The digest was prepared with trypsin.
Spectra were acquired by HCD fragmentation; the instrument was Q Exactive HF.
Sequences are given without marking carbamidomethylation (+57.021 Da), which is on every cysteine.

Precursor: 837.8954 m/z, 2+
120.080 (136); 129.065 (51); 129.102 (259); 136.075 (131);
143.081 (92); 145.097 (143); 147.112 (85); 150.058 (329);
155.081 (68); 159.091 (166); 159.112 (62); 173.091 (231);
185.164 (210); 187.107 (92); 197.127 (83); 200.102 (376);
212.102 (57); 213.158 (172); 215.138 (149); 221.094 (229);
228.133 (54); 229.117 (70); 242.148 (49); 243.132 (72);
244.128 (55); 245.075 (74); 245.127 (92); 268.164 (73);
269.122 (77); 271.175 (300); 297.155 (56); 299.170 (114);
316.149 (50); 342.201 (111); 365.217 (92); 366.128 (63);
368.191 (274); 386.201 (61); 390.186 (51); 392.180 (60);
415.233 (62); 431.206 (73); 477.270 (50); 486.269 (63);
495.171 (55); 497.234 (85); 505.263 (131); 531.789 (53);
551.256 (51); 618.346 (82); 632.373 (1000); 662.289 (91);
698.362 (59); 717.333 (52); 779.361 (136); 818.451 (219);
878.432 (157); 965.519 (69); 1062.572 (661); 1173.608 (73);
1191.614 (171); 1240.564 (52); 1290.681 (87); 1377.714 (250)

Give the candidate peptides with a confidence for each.
IVEYLQSYDEITAM (confidence 0.99)

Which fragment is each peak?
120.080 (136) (n/a); 129.065 (51) (n/a); 129.102 (259) (n/a); 136.075 (131) (imm. Y);
143.081 (92) (n/a); 145.097 (143) (n/a); 147.112 (85) (n/a); 150.058 (329) (y(1));
155.081 (68) (n/a); 159.091 (166) (n/a); 159.112 (62) (n/a); 173.091 (231) (n/a);
185.164 (210) (a(2)); 187.107 (92) (n/a); 197.127 (83) (n/a); 200.102 (376) (n/a);
212.102 (57) (n/a); 213.158 (172) (b(2)); 215.138 (149) (n/a); 221.094 (229) (y(2));
228.133 (54) (n/a); 229.117 (70) (n/a); 242.148 (49) (n/a); 243.132 (72) (n/a);
244.128 (55) (n/a); 245.075 (74) (n/a); 245.127 (92) (n/a); 268.164 (73) (n/a);
269.122 (77) (n/a); 271.175 (300) (n/a); 297.155 (56) (n/a); 299.170 (114) (n/a);
316.149 (50) (n/a); 342.201 (111) (b(3)); 365.217 (92) (n/a); 366.128 (63) (n/a);
368.191 (274) (n/a); 386.201 (61) (n/a); 390.186 (51) (n/a); 392.180 (60) (n/a);
415.233 (62) (n/a); 431.206 (73) (n/a); 477.270 (50) (a(4)); 486.269 (63) (n/a);
495.171 (55) (n/a); 497.234 (85) (n/a); 505.263 (131) (b(4)); 531.789 (53) (n/a);
551.256 (51) (n/a); 618.346 (82) (b(5)); 632.373 (1000) (n/a); 662.289 (91) (n/a);
698.362 (59) (n/a); 717.333 (52) (n/a); 779.361 (136) (n/a); 818.451 (219) (n/a);
878.432 (157) (n/a); 965.519 (69) (n/a); 1062.572 (661) (n/a); 1173.608 (73) (n/a);
1191.614 (171) (n/a); 1240.564 (52) (b(10)); 1290.681 (87) (n/a); 1377.714 (250) (n/a)

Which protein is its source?
Sarcoplasmic/endoplasmic reticulum calcium ATPase 1 (Atp2a1, Q8R429), residues 687 to 700.